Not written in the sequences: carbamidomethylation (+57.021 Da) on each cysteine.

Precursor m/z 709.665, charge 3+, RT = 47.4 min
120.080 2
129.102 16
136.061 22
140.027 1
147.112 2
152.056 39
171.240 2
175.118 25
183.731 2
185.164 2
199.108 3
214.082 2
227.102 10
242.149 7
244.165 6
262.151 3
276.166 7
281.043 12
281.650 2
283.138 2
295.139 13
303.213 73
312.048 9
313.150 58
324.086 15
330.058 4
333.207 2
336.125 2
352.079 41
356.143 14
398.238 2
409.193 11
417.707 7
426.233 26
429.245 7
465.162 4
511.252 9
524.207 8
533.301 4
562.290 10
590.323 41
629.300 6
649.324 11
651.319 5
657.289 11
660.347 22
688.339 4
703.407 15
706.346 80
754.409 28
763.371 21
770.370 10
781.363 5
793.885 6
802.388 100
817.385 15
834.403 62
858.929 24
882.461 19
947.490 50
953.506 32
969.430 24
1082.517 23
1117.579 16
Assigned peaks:
* 175.118 = y1
* 303.213 = y2
* 562.290 = y5
* 281.650 = y5^2+
* 649.324 = y6
* 706.346 = y7
* 834.403 = y8
* 417.707 = y8^2+
* 947.490 = y9
* 802.388 = y15^2+
* 858.929 = y16^2+
* 524.207 = b4
* 688.339 = y7-H2O
* 409.193 = y8-NH3^2+
* 313.150 = b3-H3PO4
* 426.233 = b4-H3PO4
* 781.363 = b7-H3PO4
* 969.430 = b9-H3PO4
* 1082.517 = b10-H3PO4
* 199.108 = PE-CO internal
* 227.102 = PE internal
* 242.149 = LQ internal
* 356.143 = PEE internal
* 657.289 = PEEMGL internal
Putative peptide: S[+79.9663]DKLPEEMGLLQGSSGDKR (99%)
Mods: phosphorylation on S1
Calculated mass: 2125.9715 Da
Cleavages seen: 9 of 18
From protein: Cell surface glycoprotein MUC18 (MCAM, P43121)
Protein positions: 614-632

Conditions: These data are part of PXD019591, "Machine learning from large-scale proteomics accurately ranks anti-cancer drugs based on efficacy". The sample derives from Homo sapiens. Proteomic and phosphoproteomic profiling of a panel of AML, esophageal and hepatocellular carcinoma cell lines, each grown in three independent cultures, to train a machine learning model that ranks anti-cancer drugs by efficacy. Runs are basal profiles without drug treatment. Conditions of this sample: material: cancer cell line. The enzyme used for digestion was trypsin. MS instrument: Q Exactive Plus.